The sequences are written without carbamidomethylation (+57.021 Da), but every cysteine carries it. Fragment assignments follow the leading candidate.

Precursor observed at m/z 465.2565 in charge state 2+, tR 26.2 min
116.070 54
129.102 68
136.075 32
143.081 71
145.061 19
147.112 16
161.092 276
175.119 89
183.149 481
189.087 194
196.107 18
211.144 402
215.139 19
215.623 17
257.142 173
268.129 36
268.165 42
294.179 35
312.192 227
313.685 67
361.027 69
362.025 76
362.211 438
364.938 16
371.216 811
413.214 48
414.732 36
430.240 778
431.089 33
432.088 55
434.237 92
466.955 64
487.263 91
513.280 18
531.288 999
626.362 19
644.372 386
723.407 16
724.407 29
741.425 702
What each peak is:
a2 161.09
y1 175.12
int(PL-CO) 183.15
b2 189.09
int(PL) 211.14
int(LT) 215.14
y4^2+ 215.62
y5-H2O^2+ 257.14
b3-H2O 268.13
int(PLT-H2O) 294.18
int(PLT) 312.19
y6-H2O^2+ 313.69
y7-H2O^2+ 362.21
y7^2+ 371.22
y4-NH3 413.21
y8^2+ 414.73
y4 430.24
y5-H2O 513.28
y5 531.29
y6-H2O 626.36
y6 644.37
y7-H2O 723.41
y7 741.43
Assignment: TSPLTPSAR 0.99
Modifications: none
Chemical formula: C39H68N12O14
Monoisotopic mass: 928.4978 Da
Mass error: +0.7 ppm
Explained intensity: 88%
Observed mass: 928.498 Da
Residues whose order the peaks leave open: P6-A8

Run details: The specimen is from Homo sapiens. For these spectra the fragmentation method was HCD.